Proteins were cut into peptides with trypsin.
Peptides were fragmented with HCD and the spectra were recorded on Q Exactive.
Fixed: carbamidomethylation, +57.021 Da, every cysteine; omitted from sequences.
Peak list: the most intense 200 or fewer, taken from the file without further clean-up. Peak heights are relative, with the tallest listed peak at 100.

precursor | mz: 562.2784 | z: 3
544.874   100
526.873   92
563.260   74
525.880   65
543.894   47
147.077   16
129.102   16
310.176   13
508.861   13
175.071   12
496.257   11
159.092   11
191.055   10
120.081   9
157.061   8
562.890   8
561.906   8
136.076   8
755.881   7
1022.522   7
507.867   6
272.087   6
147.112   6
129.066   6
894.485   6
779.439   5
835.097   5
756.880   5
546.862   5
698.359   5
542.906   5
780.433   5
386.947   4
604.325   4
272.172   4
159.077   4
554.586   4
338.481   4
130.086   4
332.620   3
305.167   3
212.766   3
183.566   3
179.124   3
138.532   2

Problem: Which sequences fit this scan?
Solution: SSDSTGKQDGLLWYK
Reliability: near certain

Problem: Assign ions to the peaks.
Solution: a2+ (147.077); y1-H2O+ (129.102); y2+ (310.176); b2+ (175.071); y3+ (496.257); imm. W (159.092); b2-H2O+ (157.061); imm. Y (136.076); y13++ (755.881); y8+ (1022.522); b3-H2O+ (272.087); y1+ (147.112); y7+ (894.485); y6+ (779.439); y12++ (698.359); y10++ (604.325); y1-NH3+ (130.086); y4++ (305.167)

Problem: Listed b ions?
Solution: b2.

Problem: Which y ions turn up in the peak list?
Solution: y1, y2, y3, y4, y6, y7, y8, y10, y12 and y13.